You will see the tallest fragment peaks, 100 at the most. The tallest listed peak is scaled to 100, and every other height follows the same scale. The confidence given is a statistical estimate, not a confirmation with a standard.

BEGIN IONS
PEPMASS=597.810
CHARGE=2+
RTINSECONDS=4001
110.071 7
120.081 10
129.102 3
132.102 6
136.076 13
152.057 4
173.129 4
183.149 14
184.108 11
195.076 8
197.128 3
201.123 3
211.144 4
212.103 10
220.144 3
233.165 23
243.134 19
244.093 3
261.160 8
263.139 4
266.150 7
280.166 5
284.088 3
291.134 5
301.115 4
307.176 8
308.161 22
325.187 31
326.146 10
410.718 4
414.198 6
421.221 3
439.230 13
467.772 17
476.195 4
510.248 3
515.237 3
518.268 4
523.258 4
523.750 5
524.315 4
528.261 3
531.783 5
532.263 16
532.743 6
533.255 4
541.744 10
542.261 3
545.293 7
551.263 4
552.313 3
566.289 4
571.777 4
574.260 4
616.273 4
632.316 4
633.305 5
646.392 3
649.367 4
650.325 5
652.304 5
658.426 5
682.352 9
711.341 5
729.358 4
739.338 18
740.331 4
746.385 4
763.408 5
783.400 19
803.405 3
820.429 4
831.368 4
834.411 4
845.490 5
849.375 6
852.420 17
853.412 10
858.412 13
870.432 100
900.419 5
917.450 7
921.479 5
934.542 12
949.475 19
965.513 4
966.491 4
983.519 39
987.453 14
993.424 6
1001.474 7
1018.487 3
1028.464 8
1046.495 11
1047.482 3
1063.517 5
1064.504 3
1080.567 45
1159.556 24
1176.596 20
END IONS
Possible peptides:
  NPISTHIGNEL (confidence 99%)
Modifications: none | Molecular formula: C51H83N15O18 | Calculated monoisotopic mass: 1193.6041 Da | Matched intensity: 59% | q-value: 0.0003 | Protein: Protein POF1B (POF1B, Q8WVV4) | Location: 220-230
Assigned peaks:
m/z 870.432: y8
m/z 1080.567: y10
m/z 983.519: y9
m/z 325.187: b3
m/z 308.161: b3-NH3
m/z 783.400: y7
m/z 243.134: y2-H2O
m/z 852.420: y8-H2O
m/z 532.263: b10^2
m/z 183.149: int PI-CO
m/z 439.230: int ISTH
m/z 184.108: a2
m/z 1046.495: b10-NH3
m/z 853.412: y8-NH3
m/z 212.103: b2
m/z 326.146: int STH
m/z 682.352: y6
m/z 195.076: b2-NH3
m/z 307.176: b3-H2O
m/z 545.293: y5
m/z 917.450: b9-NH3
m/z 110.071: Imm-H
m/z 132.102: y1
m/z 414.198: y4-H2O
m/z 531.783: y10-H2O^2
m/z 763.408: b7
m/z 1063.517: b10
m/z 650.325: b6
m/z 523.750: b10-NH3^2
m/z 633.305: b6-NH3
m/z 746.385: b7-NH3
m/z 966.491: y9-NH3
m/z 965.513: y9-H2O
m/z 301.115: int GNE
m/z 173.129: int IS-CO
m/z 632.316: b6-H2O
m/z 649.367: int PISTHI
m/z 820.429: b8
m/z 211.144: int PI
m/z 410.718: b8^2
m/z 523.258: b10-H2O^2
m/z 528.261: y5-NH3
m/z 244.093: int NE
m/z 201.123: int IS
m/z 803.405: b8-NH3

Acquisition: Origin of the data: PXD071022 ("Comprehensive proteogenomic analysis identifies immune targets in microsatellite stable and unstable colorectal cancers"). This one is from Homo sapiens. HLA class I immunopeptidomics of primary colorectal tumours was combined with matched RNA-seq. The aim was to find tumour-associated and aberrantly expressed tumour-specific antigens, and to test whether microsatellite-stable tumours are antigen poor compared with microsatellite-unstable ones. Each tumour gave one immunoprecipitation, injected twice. Sample details: material: primary tumor tissue (rectum); clinical group: rectum adenocarcinoma; extract: HLA class I peptides (W6/32 immunoprecipitation). The analysis was done without digesting the sample with a protease. Measured on Orbitrap Ascend.